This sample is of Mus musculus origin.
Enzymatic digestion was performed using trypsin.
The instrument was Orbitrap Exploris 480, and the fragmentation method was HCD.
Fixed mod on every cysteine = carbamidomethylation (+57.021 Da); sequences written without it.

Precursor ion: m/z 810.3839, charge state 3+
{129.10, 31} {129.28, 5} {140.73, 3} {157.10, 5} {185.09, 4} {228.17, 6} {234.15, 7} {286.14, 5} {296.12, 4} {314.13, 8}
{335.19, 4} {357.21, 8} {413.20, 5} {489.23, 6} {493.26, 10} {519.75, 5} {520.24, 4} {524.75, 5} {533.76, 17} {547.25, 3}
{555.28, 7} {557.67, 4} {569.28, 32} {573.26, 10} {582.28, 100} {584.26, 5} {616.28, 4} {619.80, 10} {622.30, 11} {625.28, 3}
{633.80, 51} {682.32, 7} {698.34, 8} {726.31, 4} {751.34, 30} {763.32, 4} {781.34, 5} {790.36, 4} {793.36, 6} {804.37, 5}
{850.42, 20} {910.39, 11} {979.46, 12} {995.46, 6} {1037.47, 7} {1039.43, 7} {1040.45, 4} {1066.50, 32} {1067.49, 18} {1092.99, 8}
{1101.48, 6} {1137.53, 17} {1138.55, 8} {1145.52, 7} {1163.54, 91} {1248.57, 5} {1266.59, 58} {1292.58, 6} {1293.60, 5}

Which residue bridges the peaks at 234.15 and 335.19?
The spacing of 101.04 matches threonine (T), whose residue mass is 101.05.

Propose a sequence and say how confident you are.
VKEPSHDTTAAEPSEVEESATSK (0.99)

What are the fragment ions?
582.28 [y11++] | 1163.54 [y11] | 1266.59 [b12] | 633.80 [b12++] | 569.28 [b11++] | 1066.50 [b10] | 129.10 [y1-H2O] | 751.34 [y7] | 850.42 [y8] | 533.76 [b10++] | 979.46 [y9] | 622.30 [y6] | 493.26 [y5] | 573.26 [y11-H2O++] | 1092.99 [y21-NH3++] | 357.21 [b3] | 314.13 [int EPS] | 234.15 [y2] | 682.32 [b13++] | 1145.52 [y11-H2O] | 1101.48 [y21++] | 228.17 [b2] | 489.23 [b9-H2O++] | 1292.58 [y12] | 413.20 [int PSEV] | 1248.57 [b12-H2O] | 524.75 [b10-H2O++] | 804.37 [precursor-H2O+++] | 157.10 [int PS-CO] | 790.36 [b15++] | 296.12 [int EPS-H2O] | 335.19 [y3] | 185.09 [int PS] | 625.28 [b12-NH3++]

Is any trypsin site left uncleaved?
Missed sites: 1, after K2.

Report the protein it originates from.
Ubiquitin carboxyl-terminal hydrolase 28 (Usp28, Q5I043), residues 63 to 85.

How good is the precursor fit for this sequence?
The calculated value is m/z 810.3820, and the resulting error is +2.4 ppm.